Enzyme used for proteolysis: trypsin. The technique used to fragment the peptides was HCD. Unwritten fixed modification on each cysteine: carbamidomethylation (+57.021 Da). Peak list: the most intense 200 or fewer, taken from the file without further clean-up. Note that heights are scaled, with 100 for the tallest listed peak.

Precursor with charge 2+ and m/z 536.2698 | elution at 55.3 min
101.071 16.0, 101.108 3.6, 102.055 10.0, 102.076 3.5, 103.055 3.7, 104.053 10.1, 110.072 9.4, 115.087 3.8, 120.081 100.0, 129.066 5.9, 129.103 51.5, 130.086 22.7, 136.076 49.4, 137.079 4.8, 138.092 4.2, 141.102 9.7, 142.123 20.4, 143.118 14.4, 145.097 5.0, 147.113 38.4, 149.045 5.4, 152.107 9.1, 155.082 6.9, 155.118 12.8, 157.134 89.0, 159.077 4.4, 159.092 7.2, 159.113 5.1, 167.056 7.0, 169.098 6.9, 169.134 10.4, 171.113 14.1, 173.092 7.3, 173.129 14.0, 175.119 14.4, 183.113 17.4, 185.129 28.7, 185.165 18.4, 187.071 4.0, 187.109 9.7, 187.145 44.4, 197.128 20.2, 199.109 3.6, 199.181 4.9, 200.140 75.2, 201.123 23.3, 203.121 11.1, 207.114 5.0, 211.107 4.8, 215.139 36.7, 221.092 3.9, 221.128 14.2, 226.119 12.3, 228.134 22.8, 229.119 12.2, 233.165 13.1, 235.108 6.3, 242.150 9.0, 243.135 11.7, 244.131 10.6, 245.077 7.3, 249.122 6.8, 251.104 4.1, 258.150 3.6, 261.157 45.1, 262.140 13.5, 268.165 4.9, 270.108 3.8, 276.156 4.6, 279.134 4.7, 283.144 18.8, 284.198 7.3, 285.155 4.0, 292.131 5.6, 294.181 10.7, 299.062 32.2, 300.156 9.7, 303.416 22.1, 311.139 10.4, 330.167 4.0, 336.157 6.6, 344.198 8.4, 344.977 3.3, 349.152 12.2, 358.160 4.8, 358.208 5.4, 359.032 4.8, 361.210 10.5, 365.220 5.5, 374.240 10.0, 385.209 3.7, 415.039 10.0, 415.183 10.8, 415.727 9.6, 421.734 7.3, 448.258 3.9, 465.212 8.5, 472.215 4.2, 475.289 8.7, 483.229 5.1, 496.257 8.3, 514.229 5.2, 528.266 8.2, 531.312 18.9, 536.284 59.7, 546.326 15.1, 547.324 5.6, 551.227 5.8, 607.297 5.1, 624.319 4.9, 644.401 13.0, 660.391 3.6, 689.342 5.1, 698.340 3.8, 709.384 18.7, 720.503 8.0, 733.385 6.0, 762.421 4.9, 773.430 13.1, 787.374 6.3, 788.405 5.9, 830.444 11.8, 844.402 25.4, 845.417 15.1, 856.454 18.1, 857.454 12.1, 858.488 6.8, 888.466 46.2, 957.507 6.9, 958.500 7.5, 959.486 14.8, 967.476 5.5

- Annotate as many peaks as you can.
  imm. Q 101.071
imm. K 101.108
imm. Q isotope 102.076
imm. M 104.053
imm. F 120.081
y1-H2O 129.103
y1-NH3 130.086
imm. Y 136.076
imm. Y isotope 137.079
y1 147.113
a2 200.140
b2-NH3 211.107
b2 228.134
b3 285.155
y2 294.181
internal GYQ 349.152
y3 365.220
y4 496.257
y5-NH3 607.297
y5 624.319
y6 787.374
y7 844.402

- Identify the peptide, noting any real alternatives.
  NLGYQMAFK
Probability: 99%